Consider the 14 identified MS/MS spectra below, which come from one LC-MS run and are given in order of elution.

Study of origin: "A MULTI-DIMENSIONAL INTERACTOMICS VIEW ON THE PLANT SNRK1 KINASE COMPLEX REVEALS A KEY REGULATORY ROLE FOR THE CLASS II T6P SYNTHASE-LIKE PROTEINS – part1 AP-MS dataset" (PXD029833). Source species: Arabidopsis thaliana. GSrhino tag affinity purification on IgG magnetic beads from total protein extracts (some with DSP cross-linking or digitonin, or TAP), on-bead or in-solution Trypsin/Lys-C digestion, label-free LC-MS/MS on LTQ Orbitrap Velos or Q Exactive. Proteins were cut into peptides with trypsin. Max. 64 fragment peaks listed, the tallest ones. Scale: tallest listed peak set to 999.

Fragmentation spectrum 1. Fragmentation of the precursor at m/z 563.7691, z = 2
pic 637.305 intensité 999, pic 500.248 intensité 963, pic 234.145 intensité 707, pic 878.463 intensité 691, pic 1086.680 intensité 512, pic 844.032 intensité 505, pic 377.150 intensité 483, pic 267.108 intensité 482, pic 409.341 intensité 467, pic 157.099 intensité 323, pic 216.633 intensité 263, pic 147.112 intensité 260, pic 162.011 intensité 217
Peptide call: TM[+15.9949]QIHHESK (99%)
Chemical formula: C46H75N15O16S; Precursor error: -0.0 ppm; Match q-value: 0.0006
Peaks accounted for:
147.112 y1
234.145 y2
267.108 int. HE
377.150 b3
500.248 y4
637.305 y5

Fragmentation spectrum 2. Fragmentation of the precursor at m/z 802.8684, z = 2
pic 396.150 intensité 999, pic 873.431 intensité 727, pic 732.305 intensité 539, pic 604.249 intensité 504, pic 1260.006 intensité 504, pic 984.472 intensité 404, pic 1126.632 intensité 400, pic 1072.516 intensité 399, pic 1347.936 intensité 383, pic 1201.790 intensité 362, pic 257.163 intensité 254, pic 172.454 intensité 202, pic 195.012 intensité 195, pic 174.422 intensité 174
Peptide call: EEHHAQPDKEEQK (90%)
Chemical formula: C66H101N21O26; Precursor error: -0.3 ppm; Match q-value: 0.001
Peaks accounted for:
396.150 b3
604.249 b5
732.305 b6
873.431 y7
1072.516 y9

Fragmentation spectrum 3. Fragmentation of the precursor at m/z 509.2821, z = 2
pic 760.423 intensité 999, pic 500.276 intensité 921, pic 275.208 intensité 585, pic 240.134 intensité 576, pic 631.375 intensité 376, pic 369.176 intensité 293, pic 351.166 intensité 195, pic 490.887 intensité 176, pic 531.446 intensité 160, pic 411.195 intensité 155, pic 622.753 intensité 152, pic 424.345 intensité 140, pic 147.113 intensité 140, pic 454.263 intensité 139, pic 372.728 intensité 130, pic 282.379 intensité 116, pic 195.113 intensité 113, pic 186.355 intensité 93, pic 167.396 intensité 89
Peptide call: EKELQDKK (99%)
Chemical formula: C43H76N12O16; Precursor error: -0.6 ppm; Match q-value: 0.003; Protein's organism: Arabidopsis thaliana
Peaks accounted for:
147.113 y1
240.134 b2-H2O
275.208 y2
369.176 b3-H2O
500.276 b4
631.375 y5
760.423 y6

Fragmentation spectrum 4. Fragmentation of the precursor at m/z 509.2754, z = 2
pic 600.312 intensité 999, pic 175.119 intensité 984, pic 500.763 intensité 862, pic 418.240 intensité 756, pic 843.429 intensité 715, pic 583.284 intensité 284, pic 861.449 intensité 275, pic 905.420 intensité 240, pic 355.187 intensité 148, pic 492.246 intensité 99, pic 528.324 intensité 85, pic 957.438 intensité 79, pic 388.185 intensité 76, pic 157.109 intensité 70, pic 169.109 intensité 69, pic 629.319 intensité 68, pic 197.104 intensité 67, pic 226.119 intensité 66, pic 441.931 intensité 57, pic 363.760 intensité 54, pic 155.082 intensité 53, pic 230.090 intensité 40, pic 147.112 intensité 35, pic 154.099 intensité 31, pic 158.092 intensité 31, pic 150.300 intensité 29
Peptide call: RGALSDKDR (90%)
Chemical formula: C40H72N16O15; Precursor error: -0.1 ppm; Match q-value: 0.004
Peaks accounted for:
157.109 y1-H2O
158.092 y1-NH3
175.119 y1
197.104 b2-NH3
418.240 y3
500.763 p-NH3++
583.284 b6-NH3
600.312 b6
843.429 b8
861.449 y8

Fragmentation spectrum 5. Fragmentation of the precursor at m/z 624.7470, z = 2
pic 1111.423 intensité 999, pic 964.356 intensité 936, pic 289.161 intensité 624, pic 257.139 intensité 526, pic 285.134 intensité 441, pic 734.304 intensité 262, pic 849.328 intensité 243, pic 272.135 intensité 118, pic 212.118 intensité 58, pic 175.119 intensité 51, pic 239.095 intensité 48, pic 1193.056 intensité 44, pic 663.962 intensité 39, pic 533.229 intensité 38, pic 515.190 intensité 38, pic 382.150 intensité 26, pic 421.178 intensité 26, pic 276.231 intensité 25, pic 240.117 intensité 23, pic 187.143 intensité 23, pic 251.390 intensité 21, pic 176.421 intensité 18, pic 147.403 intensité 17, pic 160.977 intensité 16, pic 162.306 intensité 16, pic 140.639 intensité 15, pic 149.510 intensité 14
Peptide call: HFDDNSEDNR (99%)
Chemical formula: C49H69N17O22; Precursor error: -0.7 ppm; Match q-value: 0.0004
Peaks accounted for:
175.119 y1
257.139 a2
272.135 y2-NH3
285.134 b2
289.161 y2
382.150 b3-H2O
515.190 b4
533.229 y4
734.304 y6
849.328 y7
964.356 y8
1111.423 y9

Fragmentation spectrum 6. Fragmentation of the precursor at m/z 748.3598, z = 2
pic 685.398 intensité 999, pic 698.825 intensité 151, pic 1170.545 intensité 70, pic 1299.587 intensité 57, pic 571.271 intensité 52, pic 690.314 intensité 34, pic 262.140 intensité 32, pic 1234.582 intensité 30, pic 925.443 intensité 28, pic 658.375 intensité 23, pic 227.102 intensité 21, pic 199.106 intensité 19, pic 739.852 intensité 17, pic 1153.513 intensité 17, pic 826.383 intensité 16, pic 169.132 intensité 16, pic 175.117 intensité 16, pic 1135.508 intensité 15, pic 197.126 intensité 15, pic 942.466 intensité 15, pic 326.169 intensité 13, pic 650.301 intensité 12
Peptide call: VPEGGNNTRPPDDK (90%)
Chemical formula: C61H98N20O24; Precursor error: -0.8 ppm; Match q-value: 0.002
Peaks accounted for:
169.132 a2
197.126 b2
262.140 y2
326.169 b3
571.271 y5
650.301 y12++
690.314 y13-NH3++
698.825 y13++
739.852 p-NH3++
925.443 b9
942.466 y8
1153.513 y11-NH3
1170.545 y11
1234.582 b12
1299.587 y12

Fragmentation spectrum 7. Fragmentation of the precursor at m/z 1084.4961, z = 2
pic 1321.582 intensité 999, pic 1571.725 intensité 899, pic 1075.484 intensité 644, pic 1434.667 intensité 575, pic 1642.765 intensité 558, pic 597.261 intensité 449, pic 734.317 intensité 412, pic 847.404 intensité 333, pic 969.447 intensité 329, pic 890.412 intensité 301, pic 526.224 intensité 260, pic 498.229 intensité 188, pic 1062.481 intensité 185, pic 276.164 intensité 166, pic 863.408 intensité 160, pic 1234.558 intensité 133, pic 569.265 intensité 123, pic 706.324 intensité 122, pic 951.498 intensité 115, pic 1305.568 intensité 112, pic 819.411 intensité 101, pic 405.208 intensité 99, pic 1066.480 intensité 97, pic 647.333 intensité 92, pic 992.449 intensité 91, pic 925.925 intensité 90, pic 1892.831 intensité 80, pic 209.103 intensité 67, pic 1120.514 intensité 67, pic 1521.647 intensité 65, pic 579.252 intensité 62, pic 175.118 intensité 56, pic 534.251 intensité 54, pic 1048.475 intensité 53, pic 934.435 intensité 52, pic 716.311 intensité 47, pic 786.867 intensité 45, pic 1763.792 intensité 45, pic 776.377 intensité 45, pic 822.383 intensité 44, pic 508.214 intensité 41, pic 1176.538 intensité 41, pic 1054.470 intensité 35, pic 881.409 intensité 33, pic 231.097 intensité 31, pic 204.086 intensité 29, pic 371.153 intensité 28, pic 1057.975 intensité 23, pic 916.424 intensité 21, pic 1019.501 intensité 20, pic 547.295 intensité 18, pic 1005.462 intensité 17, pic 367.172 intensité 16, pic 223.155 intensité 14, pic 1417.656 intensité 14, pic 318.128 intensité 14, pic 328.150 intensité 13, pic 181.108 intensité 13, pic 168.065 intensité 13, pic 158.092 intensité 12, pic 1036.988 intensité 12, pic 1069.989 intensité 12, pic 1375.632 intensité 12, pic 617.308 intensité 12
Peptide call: TESAHAHISNQESELEETR (99%)
Chemical formula: C87H138N28O37; Precursor error: -0.1 ppm; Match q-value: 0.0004
Peaks accounted for:
158.092 y1-NH3
175.118 y1
181.108 int. AH-CO
209.103 int. AH
231.097 b2
276.164 y2
318.128 b3
367.172 int. SAHA
371.153 b4-H2O
405.208 y3
498.229 a5
508.214 b5-H2O
526.224 b5
534.251 y4
569.265 a6
579.252 b6-H2O
597.261 b6
647.333 y5
706.324 a7
716.311 b7-H2O
734.317 b7
776.377 y6
819.411 a8
847.404 b8
863.408 y7
881.409 y15-H2O++
890.412 y15++
916.424 b9-H2O
925.925 y16++
934.435 b9
969.447 y17++
992.449 y8
1048.475 b10
1075.484 p-H2O++
1120.514 y9
1176.538 b11
1234.558 y10
1305.568 b12
1321.582 y11
1434.667 y12
1521.647 b14
1571.725 y13
1642.765 y14
1763.792 b16
1892.831 b17

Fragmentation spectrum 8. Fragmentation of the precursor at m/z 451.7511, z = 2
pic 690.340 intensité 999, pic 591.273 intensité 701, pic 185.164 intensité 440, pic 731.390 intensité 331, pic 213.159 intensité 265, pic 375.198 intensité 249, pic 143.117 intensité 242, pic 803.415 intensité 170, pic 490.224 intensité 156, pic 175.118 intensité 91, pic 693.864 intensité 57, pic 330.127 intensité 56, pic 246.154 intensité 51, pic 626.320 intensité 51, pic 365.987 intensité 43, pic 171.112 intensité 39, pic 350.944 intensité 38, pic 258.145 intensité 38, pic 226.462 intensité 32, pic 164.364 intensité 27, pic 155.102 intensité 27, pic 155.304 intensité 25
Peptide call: VLVTDEAR (99%)
Chemical formula: C38H67N11O14; Precursor error: +0.8 ppm; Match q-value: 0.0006
Peaks accounted for:
175.118 y1
185.164 a2
213.159 b2
246.154 y2
375.198 y3
490.224 y4
591.273 y5
690.340 y6
803.415 y7

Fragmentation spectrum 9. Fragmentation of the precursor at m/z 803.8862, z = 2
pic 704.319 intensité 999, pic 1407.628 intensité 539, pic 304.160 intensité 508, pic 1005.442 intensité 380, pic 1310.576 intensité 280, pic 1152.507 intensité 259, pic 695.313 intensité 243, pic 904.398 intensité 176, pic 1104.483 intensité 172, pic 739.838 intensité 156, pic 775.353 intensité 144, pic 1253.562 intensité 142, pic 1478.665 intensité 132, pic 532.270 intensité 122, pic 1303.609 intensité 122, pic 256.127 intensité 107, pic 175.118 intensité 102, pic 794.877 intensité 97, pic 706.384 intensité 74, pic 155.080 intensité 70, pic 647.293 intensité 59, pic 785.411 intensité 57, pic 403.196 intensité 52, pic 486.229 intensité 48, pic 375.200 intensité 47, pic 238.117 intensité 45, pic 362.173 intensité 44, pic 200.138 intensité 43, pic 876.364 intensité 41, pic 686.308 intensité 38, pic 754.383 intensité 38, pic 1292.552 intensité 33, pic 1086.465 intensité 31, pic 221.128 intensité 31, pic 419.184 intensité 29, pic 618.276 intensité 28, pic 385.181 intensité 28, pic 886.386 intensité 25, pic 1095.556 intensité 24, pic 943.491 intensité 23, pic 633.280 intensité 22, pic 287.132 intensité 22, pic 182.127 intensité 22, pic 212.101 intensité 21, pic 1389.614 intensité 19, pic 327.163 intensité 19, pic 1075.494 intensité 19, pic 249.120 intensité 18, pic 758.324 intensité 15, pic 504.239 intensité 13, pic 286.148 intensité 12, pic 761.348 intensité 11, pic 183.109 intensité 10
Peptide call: KAPGTFTEQDLDER (99%)
Chemical formula: C68H107N19O26; Precursor error: -3.5 ppm; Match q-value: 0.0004
Peaks accounted for:
155.080 int. PG
175.118 y1
182.127 b2-H2O
183.109 b2-NH3
200.138 b2
221.128 int. TF-CO
238.117 int. PGT-H2O
249.120 int. TF
256.127 int. PGT
286.148 y2-H2O
287.132 y2-NH3
304.160 y2
327.163 int. APGT
403.196 int. PGTF
419.184 y3
504.239 int. PGTFT
532.270 y4
618.276 y10-H2O++
633.280 int. PGTFTE
647.293 y5
695.313 y12-H2O++
704.319 y12++
739.838 y13++
758.324 y6-NH3
775.353 y6
794.877 p-H2O++
886.386 y7-H2O
904.398 y7
1005.442 y8
1075.494 b10
1152.507 y9
1253.562 y10
1303.609 b12
1310.576 y11
1389.614 y12-H2O
1407.628 y12
1478.665 y13

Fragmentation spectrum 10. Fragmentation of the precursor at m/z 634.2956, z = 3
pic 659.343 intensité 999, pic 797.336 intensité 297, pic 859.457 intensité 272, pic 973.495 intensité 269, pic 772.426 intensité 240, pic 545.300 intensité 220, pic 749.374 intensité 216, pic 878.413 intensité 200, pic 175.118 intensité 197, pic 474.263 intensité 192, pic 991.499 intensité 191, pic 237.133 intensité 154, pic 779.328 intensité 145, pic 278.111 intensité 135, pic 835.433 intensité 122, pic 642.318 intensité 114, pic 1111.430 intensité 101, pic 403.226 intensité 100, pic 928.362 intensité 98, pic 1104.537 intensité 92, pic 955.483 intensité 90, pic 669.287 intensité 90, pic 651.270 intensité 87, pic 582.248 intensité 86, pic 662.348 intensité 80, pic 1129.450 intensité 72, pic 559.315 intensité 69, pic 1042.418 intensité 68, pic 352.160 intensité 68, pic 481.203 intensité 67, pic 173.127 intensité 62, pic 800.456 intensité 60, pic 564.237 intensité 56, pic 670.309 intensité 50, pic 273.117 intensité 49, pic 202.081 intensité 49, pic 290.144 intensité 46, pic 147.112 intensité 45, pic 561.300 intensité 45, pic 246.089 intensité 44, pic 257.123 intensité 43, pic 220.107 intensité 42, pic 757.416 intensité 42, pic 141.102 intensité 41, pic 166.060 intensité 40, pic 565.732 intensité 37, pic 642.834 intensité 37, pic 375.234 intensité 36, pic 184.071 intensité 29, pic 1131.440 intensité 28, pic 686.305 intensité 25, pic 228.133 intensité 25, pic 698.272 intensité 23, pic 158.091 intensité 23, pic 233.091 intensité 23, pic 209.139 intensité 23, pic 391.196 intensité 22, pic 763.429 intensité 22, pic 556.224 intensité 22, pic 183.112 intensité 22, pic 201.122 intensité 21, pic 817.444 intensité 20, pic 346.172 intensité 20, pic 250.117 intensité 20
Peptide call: VHDETSQMNSINAAIDR (99%)
Chemical formula: C76H125N25O30S; Precursor error: -5.0 ppm; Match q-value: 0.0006; Protein's organism: Arabidopsis thaliana
Peaks accounted for:
158.091 y1-NH3
173.127 int. SI-CO
175.118 y1
183.112 int. SI-H2O
184.071 int. NS-H2O
201.122 int. SI
202.081 int. NS
209.139 a2
228.133 int. IN
237.133 b2
246.089 int. MN
257.123 int. NAA
273.117 y2-NH3
290.144 y2
352.160 b3
403.226 y3
474.263 y4
481.203 b4
545.300 y5
556.224 b10-H2O++
564.237 b5-H2O
582.248 b5
642.318 y6-NH3
651.270 b6-H2O
659.343 y6
772.426 y7
779.328 b7-H2O
797.336 b7
859.457 y8
955.483 y9-H2O
973.495 y9
1042.418 b9
1104.537 y10
1111.430 b10-H2O
1129.450 b10

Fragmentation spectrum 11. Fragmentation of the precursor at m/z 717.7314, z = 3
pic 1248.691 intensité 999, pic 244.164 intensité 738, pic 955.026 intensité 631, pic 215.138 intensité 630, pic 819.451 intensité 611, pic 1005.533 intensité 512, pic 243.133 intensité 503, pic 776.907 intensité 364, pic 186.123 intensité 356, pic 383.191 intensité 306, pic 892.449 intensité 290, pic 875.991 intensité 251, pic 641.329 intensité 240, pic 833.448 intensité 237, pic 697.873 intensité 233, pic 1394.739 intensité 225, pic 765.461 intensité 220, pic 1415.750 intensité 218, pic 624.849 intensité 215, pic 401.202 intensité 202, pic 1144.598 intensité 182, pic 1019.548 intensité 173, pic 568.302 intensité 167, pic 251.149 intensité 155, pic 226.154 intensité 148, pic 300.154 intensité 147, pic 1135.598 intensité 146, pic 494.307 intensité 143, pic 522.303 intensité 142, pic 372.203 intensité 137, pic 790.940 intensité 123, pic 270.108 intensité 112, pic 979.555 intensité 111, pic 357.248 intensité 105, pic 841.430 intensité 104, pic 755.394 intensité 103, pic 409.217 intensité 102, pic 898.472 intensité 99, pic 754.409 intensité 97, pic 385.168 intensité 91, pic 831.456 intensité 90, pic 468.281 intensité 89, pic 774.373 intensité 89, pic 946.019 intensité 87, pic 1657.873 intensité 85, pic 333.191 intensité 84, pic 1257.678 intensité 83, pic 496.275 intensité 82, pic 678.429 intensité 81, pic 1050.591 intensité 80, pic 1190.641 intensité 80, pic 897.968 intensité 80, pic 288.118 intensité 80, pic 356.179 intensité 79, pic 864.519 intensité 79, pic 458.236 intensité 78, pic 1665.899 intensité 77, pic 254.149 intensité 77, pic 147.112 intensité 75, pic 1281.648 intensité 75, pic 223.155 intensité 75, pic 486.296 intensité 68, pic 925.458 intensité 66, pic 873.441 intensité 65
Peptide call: LEGTIGFGKPTADVSAIHIPK (99%)
Chemical formula: C98H159N25O29; Precursor error: -0.5 ppm; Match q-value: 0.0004
Peaks accounted for:
147.112 y1
186.123 int. GK
215.138 a2
223.155 int. IH-CO
226.154 y2-H2O
243.133 b2
244.164 y2
251.149 int. IH
270.108 int. EGT-H2O
288.118 int. EGT
300.154 b3
333.191 int. FGK
357.248 y3
383.191 b4-H2O
385.168 int. PTAD
401.202 b4
409.217 int. SAIH
494.307 y4
496.275 b5-H2O
624.849 y12++
678.429 y6
765.461 y7
790.940 y15++
819.451 y16++
864.519 y8
875.991 y17++
897.968 b18++
898.472 b18++ 13C
955.026 y19++
979.555 y9
1019.548 y20++
1050.591 y10
1248.691 y12
1657.873 b17

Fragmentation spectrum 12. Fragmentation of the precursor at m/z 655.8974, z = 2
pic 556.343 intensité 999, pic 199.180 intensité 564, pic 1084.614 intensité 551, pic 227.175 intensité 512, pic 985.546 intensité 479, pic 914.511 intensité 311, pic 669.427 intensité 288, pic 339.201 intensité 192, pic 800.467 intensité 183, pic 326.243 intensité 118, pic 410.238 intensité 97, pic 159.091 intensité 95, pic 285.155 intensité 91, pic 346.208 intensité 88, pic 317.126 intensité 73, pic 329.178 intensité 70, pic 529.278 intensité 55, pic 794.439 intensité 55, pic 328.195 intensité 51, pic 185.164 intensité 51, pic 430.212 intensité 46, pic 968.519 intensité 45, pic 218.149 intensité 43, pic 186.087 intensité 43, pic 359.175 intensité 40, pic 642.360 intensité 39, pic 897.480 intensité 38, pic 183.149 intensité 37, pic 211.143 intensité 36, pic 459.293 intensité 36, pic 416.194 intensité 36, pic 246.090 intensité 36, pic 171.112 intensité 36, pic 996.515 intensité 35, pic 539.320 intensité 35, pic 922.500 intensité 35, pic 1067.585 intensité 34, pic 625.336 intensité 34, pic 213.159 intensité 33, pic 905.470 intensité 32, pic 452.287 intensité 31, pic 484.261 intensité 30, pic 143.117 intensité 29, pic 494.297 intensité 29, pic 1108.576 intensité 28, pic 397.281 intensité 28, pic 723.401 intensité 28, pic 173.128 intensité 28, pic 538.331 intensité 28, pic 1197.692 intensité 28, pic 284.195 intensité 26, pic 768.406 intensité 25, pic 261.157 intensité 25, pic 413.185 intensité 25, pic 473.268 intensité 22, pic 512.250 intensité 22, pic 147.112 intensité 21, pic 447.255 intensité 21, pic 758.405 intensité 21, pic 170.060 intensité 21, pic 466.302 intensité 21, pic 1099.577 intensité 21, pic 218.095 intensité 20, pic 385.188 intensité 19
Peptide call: IIVANMLPLQAK (99%)
Chemical formula: C60H107N15O15S; Precursor error: +0.8 ppm; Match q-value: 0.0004
Peaks accounted for:
143.117 int. VA-CO
147.112 y1
171.112 int. VA
183.149 int. LP-CO
185.164 int. IV-CO
186.087 int. AN
199.180 a2
211.143 int. LP
213.159 int. IV
218.095 int. NM-CO
218.149 y2
227.175 b2
246.090 int. NM
284.195 int. IVA
285.155 int. VAN
317.126 int. ANM
326.243 b3
328.195 y3-H2O
329.178 y3-NH3
339.201 int. PLQ
346.208 y3
359.175 int. NML
397.281 b4
410.238 int. PLQA
416.194 int. VANM
430.212 int. ANML
452.287 int. LPLQ
459.293 y4
494.297 b5-NH3
539.320 y5-NH3
556.343 y5
625.336 b6-NH3
642.360 b6
669.427 y6
800.467 y7
897.480 y8-NH3
914.511 y8
968.519 y9-NH3
985.546 y9
1067.585 y10-NH3
1084.614 y10
1197.692 y11
Probably mixed in: SLWQAYLSVNK/2 at m/z 654.85, with y2 261.157, y4 447.255, y6 723.401, y7 794.439, y8 922.500, y9 1108.576

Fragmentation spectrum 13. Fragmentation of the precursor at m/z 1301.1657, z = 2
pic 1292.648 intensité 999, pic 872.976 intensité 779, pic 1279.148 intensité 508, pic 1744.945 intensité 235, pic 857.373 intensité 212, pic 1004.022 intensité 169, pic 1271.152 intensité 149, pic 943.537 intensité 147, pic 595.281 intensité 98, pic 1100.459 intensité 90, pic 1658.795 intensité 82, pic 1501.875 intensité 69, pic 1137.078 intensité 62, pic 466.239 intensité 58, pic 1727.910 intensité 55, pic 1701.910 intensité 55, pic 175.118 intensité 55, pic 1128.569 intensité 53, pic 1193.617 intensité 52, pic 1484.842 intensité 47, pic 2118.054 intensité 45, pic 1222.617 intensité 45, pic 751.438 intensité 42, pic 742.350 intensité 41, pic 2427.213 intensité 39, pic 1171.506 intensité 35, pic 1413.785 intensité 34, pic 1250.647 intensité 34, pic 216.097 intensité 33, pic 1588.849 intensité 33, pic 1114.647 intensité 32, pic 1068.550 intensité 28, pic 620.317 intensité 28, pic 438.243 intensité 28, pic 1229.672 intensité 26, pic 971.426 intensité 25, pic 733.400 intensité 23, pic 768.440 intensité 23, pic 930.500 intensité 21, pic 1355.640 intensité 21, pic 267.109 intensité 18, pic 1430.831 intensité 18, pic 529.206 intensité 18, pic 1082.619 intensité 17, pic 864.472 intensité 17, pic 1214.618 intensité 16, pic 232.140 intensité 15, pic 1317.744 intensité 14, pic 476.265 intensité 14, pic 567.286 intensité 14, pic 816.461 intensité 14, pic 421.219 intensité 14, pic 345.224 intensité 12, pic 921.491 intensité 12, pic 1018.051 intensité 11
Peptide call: TNLHEFDNEALAFRPILGSMLGR (99%)
Chemical formula: C115H181N33O34S; Precursor error: -0.0 ppm; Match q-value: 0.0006; Protein's organism: Arabidopsis thaliana
Peaks accounted for:
175.118 y1
216.097 b2
232.140 y2
267.109 int. HE
345.224 y3
438.243 a4
466.239 b4
476.265 y4
529.206 int. HEFD
567.286 a5
595.281 b5
620.317 y6
733.400 y7
742.350 b6
751.438 y14++
857.373 b7
864.472 y16-NH3++
872.976 y16++
921.491 y17-H2O++
930.500 y17++
943.537 y9
971.426 b8
1004.022 y18++
1068.550 y19++
1082.619 y10-NH3
1100.459 b9
1128.569 y20-NH3++
1137.078 y20++
1171.506 b10
1193.617 y21++
1229.672 y11-NH3
1250.647 y22++
1292.648 p-NH3++
1317.744 y12
1355.640 b12
1413.785 y13-NH3
1430.831 y13
1484.842 y14-NH3
1501.875 y14
1658.795 b14
1727.910 y16-NH3
1744.945 y16
2118.054 y19-H2O
2427.213 b22

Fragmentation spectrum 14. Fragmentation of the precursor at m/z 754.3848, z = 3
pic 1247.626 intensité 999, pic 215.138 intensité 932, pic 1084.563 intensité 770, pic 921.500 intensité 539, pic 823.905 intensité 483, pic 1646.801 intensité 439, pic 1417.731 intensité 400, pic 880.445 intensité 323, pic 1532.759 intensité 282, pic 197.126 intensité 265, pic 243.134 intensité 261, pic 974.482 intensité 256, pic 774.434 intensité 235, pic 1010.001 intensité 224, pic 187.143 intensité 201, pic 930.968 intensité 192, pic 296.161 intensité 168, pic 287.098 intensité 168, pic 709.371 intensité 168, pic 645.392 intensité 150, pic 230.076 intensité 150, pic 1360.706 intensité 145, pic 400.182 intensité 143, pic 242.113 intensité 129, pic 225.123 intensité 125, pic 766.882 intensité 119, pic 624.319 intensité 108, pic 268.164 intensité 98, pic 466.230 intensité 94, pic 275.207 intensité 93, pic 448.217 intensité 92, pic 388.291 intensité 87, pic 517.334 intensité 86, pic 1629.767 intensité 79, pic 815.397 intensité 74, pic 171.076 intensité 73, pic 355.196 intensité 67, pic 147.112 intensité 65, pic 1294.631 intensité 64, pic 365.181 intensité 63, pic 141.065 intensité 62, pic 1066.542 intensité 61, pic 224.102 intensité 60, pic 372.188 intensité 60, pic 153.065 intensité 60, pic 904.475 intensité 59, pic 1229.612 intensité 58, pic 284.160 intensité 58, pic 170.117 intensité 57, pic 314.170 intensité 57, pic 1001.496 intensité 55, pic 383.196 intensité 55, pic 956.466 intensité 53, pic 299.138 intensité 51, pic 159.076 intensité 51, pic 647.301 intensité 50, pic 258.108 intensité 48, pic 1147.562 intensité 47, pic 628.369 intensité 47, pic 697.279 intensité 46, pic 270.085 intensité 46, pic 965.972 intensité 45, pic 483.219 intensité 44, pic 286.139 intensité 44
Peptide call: ELASTINDGLYYFEQELKK (99%)
Chemical formula: C103H157N23O34; Precursor error: +2.8 ppm; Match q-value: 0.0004
Peaks accounted for:
141.065 int. AS-H2O
147.112 y1
159.076 int. AS
215.138 a2
225.123 b2-H2O
230.076 int. ND
243.134 b2
258.108 int. EQ
275.207 y2
286.139 int. DGL
287.098 int. NDG
296.161 b3-H2O
314.170 b3
388.291 y3
400.182 int. INDG
517.334 y4
624.319 y9++
628.369 y5-NH3
645.392 y5
709.371 y11++
766.882 y12++
774.434 y6
815.397 y13-NH3++
823.905 y13++
880.445 y14++
904.475 y7-NH3
921.500 y7
930.968 y15++
965.972 y16-NH3++
974.482 y16++
1001.496 y17-NH3++
1010.001 y17++
1066.542 y18++
1084.563 y8
1229.612 y9-H2O
1247.626 y9
1360.706 y10
1417.731 y11
1532.759 y12
1629.767 y13-NH3
1646.801 y13